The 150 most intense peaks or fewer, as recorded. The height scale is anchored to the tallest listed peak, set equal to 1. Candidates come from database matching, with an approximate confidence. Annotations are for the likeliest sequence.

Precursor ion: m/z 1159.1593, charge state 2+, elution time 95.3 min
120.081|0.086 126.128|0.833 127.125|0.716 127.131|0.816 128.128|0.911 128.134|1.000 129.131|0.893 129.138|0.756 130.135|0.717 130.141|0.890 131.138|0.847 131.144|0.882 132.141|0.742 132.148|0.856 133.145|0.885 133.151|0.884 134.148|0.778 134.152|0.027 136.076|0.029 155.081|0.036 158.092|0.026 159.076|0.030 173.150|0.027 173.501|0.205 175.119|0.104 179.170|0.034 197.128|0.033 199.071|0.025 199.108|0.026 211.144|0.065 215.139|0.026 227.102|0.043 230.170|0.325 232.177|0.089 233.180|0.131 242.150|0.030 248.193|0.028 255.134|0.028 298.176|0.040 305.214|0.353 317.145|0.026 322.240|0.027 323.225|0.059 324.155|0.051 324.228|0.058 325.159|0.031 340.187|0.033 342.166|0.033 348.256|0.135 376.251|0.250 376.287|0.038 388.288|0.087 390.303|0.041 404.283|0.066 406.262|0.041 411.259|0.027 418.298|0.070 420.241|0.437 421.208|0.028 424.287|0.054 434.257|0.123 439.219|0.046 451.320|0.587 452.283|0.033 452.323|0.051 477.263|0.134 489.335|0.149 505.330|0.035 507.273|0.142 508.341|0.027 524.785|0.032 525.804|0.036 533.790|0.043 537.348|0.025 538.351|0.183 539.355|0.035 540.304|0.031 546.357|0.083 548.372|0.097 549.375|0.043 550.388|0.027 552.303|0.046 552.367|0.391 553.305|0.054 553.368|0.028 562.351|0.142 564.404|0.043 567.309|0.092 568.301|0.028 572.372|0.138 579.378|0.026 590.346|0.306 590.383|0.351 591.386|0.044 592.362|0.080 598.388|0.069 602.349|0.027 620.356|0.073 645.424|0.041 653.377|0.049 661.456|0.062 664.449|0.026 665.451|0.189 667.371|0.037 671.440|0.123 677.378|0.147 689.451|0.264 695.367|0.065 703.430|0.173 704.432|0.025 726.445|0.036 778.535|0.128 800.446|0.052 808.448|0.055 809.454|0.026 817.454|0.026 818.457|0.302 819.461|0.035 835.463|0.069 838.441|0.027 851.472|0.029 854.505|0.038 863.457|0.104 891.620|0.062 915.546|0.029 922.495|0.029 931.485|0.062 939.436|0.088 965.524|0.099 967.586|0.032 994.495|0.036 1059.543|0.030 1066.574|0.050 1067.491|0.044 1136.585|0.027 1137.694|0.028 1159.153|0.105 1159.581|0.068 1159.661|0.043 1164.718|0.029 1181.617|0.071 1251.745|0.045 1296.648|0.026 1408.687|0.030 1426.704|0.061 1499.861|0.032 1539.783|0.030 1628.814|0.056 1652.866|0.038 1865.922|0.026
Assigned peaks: 128.134 [reporter ion], 128.128 [reporter ion], 129.131 [reporter ion], 130.141 [reporter ion], 133.145 [reporter ion], 133.151 [reporter ion], 131.144 [reporter ion], 132.148 [reporter ion], 131.138 [reporter ion], 126.128 [reporter ion], 127.131 [reporter ion], 134.148 [reporter ion], 129.138 [reporter ion], 132.141 [reporter ion], 130.135 [reporter ion], 127.125 [reporter ion], 451.320 [y1], 420.241 [b1], 552.367 [y2], 305.214 [intact tag], 590.346 [b3], 818.457 [b5], 665.451 [y3], 703.430 [b4], 562.351 [a3], 477.263 [b2], 778.535 [y4], 1159.153 [p 2+], 965.524 [b6], 120.081 [imm(F)], 891.620 [y5], 1426.704 [b11], 800.446 [b5-H2O], 452.323 [y1 13C], 1066.574 [b7], 1251.745 [y9], 1159.661 [p 2+ 13C], 1652.866 [b13], 819.461 [b5 13C], 1499.861 [y11], 1539.783 [b12], 1408.687 [b11-H2O], 1164.718 [y8], 553.368 [y2 13C], 134.152 [reporter ion], 704.432 [b4 13C]
Assignment: [+304.2071]-DGIIDFTSGSELLITK[+304.2071]
Confidence: 99%
Modified residues: a TMTpro tag on the N-terminus and a TMTpro tag on K16; Calculated monoisotopic mass: 2316.3074 Da; Intensity explained: 72%; Backbone bonds with an ion: 13 of 15; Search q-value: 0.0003; Source protein: Unconventional myosin-Ic (Myo1c, Q63355); Neutral mass: 2316.304 Da; Stretches of unproven order: G9-E11

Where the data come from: Sample origin: Rattus norvegicus. The sample: material: whole brain. The digestion used trypsin. How were the spectra acquired? On Orbitrap Fusion, using HCD.